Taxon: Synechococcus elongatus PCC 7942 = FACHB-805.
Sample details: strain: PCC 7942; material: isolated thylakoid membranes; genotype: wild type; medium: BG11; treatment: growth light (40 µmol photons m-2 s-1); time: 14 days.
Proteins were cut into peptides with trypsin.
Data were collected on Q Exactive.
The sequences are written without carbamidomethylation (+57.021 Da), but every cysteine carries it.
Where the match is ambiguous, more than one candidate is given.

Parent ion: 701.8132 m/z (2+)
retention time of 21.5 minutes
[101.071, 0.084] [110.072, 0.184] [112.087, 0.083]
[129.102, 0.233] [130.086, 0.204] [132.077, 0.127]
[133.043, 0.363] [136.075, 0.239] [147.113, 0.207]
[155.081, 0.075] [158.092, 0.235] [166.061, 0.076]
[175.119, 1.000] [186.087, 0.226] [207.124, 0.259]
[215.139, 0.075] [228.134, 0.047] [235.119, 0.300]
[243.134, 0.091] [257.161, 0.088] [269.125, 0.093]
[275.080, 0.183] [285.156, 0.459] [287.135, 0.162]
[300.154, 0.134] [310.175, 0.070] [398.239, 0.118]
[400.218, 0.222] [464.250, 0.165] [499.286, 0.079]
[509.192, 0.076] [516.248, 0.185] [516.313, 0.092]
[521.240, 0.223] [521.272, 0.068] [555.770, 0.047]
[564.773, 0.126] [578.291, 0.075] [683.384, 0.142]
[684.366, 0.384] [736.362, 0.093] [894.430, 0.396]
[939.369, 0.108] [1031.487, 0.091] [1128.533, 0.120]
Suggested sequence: GGCPHGTGTGGPGYK
Confidence: 99%
Mods: only the fixed ones
Chemical formula: C58H87N19O20S
Calculated monoisotopic mass: 1401.6095 Da
Mass error: +1.6 ppm
Explained intensity: 41%
Bond coverage: 9 of 14
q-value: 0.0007
Protein: Peptidyl-prolyl cis-trans isomerase (rot, P29820)
Protein positions: 54-68
Species: Synechococcus elongatus
Peptide ends: one end was not made by the enzyme
Order taken from the database: G1-C3, G6-T7, G8-T9, P12-G13
Assigned peaks: immonium H at 110.072; y1-18 at 129.102; y1-17 at 130.086; immonium C(cam) at 133.043; immonium Y at 136.075; y1 at 147.113; int GGPG at 269.125; b3 at 275.080; y2 at 310.175; y4 at 464.250; b5 at 509.192; y11^2 at 516.248; y5 at 521.272; y12-18^2 at 555.770; y12^2 at 564.773; y6 at 578.291; y8 at 736.362; y10 at 894.430; b11 at 939.369; y11 at 1031.487; y12 at 1128.533